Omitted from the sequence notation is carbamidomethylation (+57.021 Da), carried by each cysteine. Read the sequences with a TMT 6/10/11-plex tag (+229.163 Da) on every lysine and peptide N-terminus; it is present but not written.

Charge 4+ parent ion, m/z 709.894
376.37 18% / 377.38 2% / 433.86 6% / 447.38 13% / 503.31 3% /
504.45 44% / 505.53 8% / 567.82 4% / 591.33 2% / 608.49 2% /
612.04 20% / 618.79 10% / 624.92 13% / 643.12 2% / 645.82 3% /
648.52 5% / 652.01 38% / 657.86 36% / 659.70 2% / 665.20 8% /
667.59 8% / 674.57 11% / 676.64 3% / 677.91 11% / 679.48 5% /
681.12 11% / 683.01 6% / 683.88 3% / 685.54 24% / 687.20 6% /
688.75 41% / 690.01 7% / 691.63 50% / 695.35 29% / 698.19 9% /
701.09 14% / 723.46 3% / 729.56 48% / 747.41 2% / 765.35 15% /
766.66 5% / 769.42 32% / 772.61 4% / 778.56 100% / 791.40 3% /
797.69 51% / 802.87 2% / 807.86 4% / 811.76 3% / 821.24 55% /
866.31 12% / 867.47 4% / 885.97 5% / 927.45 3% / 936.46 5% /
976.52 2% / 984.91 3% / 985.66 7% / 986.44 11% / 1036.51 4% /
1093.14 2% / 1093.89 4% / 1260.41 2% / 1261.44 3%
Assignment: GQHEPSKPPPAGETVTGGFGAK
Assignment confidence: 0.99
Formula: C118[13C]12H205N30[15N]3O37; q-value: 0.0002; Taxon: Homo sapiens; Neutral mass: 2835.547 Da
Fragment annotation: 376.37 y1 | 447.38 y2 | 504.45 y3 | 765.35 y6 | 866.31 y7 | 612.04 b7++ | 624.92 b14+++ | 657.86 b15+++ | 691.63 b16+++ | 1093.89 b18++ | 729.56 b18+++ | 797.69 b20+++ | 681.12 b4 or y17-H2O+++ | 778.56 b5 or b19+++ | 821.24 b21+++ or b12++ | 986.44 b15++ or y16++ | 377.38 y1 M+1 | 505.53 y3 M+1 | 867.47 y7 M+1

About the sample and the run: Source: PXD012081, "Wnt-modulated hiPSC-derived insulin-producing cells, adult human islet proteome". Source species: Homo sapiens. Conditions of this sample: run type: fraction series; material: hiPSC-derived pancreatic endocrine cells and adult pancreatic islets (mixed in TMT pool); extract: basic pH reversed-phase peptide fraction. Digestion enzyme: trypsin. Spectra were acquired by CID fragmentation; the instrument was Orbitrap Fusion. Fragments were measured at unit resolution, so match them within 0.5 m/z.